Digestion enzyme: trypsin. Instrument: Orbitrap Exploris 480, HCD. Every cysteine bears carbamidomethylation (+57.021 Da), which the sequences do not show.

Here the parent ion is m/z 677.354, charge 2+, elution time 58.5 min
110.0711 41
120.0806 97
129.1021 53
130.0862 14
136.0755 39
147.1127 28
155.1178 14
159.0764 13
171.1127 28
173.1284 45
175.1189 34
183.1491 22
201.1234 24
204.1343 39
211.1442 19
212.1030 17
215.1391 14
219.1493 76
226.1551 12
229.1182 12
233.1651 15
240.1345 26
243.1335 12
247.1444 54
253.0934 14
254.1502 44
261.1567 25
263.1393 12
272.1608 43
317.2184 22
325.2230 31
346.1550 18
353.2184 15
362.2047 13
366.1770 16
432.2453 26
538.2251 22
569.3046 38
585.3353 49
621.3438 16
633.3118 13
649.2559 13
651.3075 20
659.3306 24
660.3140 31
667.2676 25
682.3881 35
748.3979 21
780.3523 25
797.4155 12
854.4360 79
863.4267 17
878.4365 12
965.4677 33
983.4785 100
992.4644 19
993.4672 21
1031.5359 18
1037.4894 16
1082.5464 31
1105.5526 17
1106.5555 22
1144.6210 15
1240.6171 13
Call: LGTVEGDLHDIGK, probability 0.65 / LGTVEGDIHDIGK, probability 0.25 / IGTVEGDLHDIGK, probability 0.10
The sequence fits with Ile and with Leu.
Annotation (top candidate): imm(H) (110.0711), y1-H2O (129.1021), y1-NH3 (130.0862), y1 (147.1127), b2 (171.1127), y2 (204.1343), b3-H2O (254.1502), b3 (272.1608), y3 (317.2184), b4-H2O (353.2184), internal DLH (366.1770), y4 (432.2453), y5 (569.3046), y6 (682.3881), y7 (797.4155), y8 (854.4360), y9-H2O (965.4677), y9 (983.4785), b10 (1037.4894), y10 (1082.5464), y12 (1240.6171)